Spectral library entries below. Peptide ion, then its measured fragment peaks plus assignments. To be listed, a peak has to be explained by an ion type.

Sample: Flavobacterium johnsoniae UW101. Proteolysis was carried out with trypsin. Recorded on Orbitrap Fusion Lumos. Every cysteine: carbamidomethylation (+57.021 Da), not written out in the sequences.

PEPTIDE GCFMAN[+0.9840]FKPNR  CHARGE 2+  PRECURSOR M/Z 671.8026
> [120.080, 24] = imm F
> [175.118, 7] = y1
> [190.064, 8] = a2
> [218.059, 51] = b2
> [251.120, 7] = internal FM-28
> [279.116, 10] = internal FM
> [365.127, 38] = b3
> [369.186, 7] = y3-17
> [386.214, 51] = y3
> [388.707, 9] = y6^2
> [424.223, 8] = y7^2
> [496.168, 10] = b4
> [514.309, 22] = y4
> [563.277, 10] = y9^2
> [661.377, 100] = y5
> [776.402, 66] = y6
> [847.441, 72] = y7
> [978.480, 42] = y8
> [1125.549, 35] = y9
Match confidence: 99%

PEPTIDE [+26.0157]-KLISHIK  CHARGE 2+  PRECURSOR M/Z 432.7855
> [110.071, 68] = imm H
> [127.122, 37] = a1
> [129.102, 79] = y1-18
> [130.085, 56] = y1-17
> [147.112, 100] = y1
> [155.117, 35] = b1
> [251.150, 17] = internal HI
> [260.196, 32] = y2
> [303.192, 30] = b5^2
> [338.182, 26] = internal ISH
> [424.272, 20] = prec-17^2
> [451.263, 20] = internal LISH
> [484.288, 14] = y4
> [577.380, 18] = a5
> [588.351, 26] = b5-17
> [597.372, 34] = y5
> [605.375, 58] = b5
> [710.455, 32] = y6
Match confidence: 90%

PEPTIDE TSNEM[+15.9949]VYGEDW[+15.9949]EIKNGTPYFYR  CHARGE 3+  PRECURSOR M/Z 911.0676
> [161.092, 20] = a2
> [175.118, 18] = y1
> [189.086, 14] = b2
> [216.097, 11] = internal NE-28
> [226.081, 10] = internal NE-18
> [244.092, 16] = internal NE
> [259.074, 12] = internal EM[+15.9949]-18
> [277.085, 16] = internal EM[+15.9949]
> [318.108, 14] = internal DW[+15.9949]
> [331.124, 11] = internal SNE
> [338.181, 17] = y2
> [391.127, 18] = internal NEM[+15.9949]
> [414.162, 12] = b4-18
> [432.172, 10] = b4
> [447.150, 15] = internal EDW[+15.9949]
> [465.162, 11] = internal YGED
> [478.161, 10] = internal SNEM[+15.9949]
> [579.208, 10] = b5
> [728.338, 11] = y5-17
> [745.365, 86] = y5
> [786.385, 13] = y12-18^2
> [846.414, 16] = y6
> [852.894, 9] = y13^2
> [903.434, 70] = y7
> [945.934, 11] = y15^2
> [946.432, 21] = y15^2 13C
> [1000.452, 14] = y8-17
> [1017.477, 100] = y8
> [1027.464, 19] = y16^2
> [1027.963, 28] = y16^2 13C
> [1128.546, 14] = y9-17
> [1145.571, 74] = y9
> [1258.656, 33] = y10
> [1259.649, 33] = y10 13C
> [1387.700, 19] = y11
> [1589.770, 12] = y12
Match confidence: 90%